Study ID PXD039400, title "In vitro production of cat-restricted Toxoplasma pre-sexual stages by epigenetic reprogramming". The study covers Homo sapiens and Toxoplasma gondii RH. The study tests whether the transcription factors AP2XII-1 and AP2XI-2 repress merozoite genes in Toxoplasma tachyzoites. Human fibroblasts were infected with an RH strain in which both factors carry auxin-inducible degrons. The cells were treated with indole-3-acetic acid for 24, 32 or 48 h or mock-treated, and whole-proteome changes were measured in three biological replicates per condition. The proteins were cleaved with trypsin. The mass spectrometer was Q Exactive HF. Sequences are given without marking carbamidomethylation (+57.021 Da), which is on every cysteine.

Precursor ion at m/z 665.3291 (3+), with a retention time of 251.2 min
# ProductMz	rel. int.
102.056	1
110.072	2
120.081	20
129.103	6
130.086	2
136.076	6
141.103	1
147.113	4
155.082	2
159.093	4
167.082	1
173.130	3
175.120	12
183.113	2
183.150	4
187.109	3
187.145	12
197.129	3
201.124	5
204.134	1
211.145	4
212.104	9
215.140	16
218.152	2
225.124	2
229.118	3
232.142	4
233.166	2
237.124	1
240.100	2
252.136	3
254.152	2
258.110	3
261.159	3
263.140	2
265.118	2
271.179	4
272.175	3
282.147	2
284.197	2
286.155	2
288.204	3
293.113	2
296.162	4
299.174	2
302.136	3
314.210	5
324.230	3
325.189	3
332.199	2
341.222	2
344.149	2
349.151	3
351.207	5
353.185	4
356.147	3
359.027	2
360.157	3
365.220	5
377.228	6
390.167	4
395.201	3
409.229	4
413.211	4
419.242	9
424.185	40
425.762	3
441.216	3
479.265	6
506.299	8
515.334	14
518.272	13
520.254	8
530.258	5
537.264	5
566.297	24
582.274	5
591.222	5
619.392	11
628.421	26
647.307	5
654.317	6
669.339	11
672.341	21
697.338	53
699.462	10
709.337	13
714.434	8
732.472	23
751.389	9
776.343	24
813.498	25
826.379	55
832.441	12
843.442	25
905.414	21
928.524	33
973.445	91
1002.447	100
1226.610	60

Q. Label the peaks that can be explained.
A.
y_1: 147.113
y_2: 218.152
y_3: 365.220
y_3++: 183.113
y_4: 479.265
y_5: 566.297
y_6: 697.338
y_7: 826.379
y_8: 973.445
y_11: 1226.610
b_2: 215.140
b_3: 314.210
y_1-H2O: 129.103
y_1-NH3: 130.086
y_2-NH3: 201.124
b_2-H2O: 197.129
b_7-NH3: 751.389
a_2: 187.145
int. GPP: 252.136
int. PGV: 254.152
int. SNF: 349.151
int. PPGV: 351.207
imm E: 102.056
imm F: 120.081
imm W: 159.093

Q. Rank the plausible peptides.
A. TLVWNGPPGVFEMSNFAK, 0.90

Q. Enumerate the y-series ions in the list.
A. y1, y2, y3, y4, y5, y6, y7, y8 and y11.

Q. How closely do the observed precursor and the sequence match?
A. Error -5.7 ppm vs. calculated m/z 665.3329.